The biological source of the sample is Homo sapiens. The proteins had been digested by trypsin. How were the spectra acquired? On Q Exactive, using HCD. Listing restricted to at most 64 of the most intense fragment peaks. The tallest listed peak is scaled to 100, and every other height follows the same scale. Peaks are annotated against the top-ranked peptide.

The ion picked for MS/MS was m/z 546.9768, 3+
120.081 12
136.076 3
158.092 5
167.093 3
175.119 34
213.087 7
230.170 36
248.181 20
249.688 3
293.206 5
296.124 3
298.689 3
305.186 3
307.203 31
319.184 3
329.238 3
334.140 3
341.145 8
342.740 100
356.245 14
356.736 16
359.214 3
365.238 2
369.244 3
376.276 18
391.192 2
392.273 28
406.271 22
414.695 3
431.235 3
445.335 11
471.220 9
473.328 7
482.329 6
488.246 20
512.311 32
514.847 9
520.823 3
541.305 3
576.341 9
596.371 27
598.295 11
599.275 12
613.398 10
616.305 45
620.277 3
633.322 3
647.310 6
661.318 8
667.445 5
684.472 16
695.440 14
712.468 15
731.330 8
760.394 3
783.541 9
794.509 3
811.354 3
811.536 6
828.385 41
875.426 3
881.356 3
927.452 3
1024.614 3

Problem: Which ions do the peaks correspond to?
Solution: y1 +R (175.12), y3 +SE (391.19), y4 +P (488.25), y5 +Q (616.31), y6 +D (731.33), y7 +P (828.39), y7 2+ (414.70), y8 +V (927.45), b3 +[TMT6plex]-RIN (613.40), b3 2+ (307.20), b4 +V (712.47), b4 2+ (356.74), b5 +V (811.54), b5 2+ (406.27), b7 2+ +PD (512.31), b8 2+ +Q (576.34), y1-NH3 (158.09), y4-NH3 (471.22), y5-H2O (598.30), y5-NH3 (599.28), y7-NH3 (811.35), b2-NH3 (482.33), b3-NH3 (596.37), b3-NH3 2+ (298.69), b4-NH3 (695.44), b5-NH3 (794.51), a4 (684.47), a5 (783.54), precursor-NH3 3+ (541.31), internal PD (213.09), internal PDQ (341.15), tag ion (230.17)

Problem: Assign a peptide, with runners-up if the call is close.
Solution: [TMT6plex]-RINVVPDQPSER (near certain, 99%)

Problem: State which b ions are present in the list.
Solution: b3, b4, b5, b7 and b8.

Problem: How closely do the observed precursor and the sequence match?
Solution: Calc. m/z 546.9757, error +2.0 ppm.

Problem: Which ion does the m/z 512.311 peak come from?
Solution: mz=512.311; ion=b7 2+; description=the first 7 residues (RINVVPD), charge 2+

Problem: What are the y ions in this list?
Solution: y1, y3, y4, y5, y6, y7 and y8.